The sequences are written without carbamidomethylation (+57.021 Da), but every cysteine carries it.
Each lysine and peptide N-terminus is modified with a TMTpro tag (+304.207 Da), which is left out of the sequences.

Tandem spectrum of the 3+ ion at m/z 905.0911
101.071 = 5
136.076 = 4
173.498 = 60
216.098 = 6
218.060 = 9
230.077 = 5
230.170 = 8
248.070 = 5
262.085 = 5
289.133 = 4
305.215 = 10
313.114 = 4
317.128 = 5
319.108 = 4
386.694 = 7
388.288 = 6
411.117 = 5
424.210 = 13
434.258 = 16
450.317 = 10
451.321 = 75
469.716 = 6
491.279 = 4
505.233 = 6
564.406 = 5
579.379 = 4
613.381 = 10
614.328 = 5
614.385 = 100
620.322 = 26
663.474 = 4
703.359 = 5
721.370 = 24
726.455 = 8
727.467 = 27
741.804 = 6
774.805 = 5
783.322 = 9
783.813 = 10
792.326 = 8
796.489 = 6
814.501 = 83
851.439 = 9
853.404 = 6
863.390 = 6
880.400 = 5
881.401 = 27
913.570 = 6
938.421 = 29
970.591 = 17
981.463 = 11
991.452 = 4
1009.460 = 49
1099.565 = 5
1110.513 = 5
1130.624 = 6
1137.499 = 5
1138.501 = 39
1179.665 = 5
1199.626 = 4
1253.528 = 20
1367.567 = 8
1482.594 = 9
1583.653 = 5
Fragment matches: 451.321: y1 +K | 614.385: y2 +Y | 727.467: y3 +L | 814.501: y4 +S | 913.570: y5 +V | 970.591: y6 +G | 1130.624: y7 +C | 434.258: b1 +E | 491.279: b2 +G | 620.322: b3 +E | 721.370: b4 +T | 881.401: b5 +C | 938.421: b6 +G | 1009.460: b7 +A | 1138.501: b8 +E | 1253.528: b9 +D | 1367.567: b10 +N | 1482.594: b11 +D | 1583.653: b12 +T | 796.489: y4-H2O | 703.359: b4-H2O | 863.390: b5-H2O | 991.452: b7-H2O | 853.404: a5 | 981.463: a7 | 1110.513: a8 | 218.060: CG internal | 230.077: DN internal | 262.085: TC internal | 317.128: CGV internal | 319.108: TCG internal | 136.076: Y immonium | 305.215: intact tag
Proposed sequence: EGETCGAEDNDTCGVSLYK, probability 0.99
PTMs: only the fixed ones; Molecular formula: C99[13C]14H179N25[15N]4O43S2; Theoretical neutral mass: 2712.2504 Da; Precursor mass error: +0.4 ppm; Intensity explained: 72%; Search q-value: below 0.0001; From protein: Fibulin-2 (Fbln2, P37889); Position in protein: 488-506; Protein's organism: Mus musculus; Precursor neutral mass: 2712.251 Da; Order not shown by the fragments: none

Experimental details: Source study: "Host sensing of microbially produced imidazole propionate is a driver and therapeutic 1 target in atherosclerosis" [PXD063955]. Organism of origin: Mus musculus. Protease for the digest: trypsin. The measurements used Orbitrap Fusion as the mass spectrometer and HCD for fragmentation.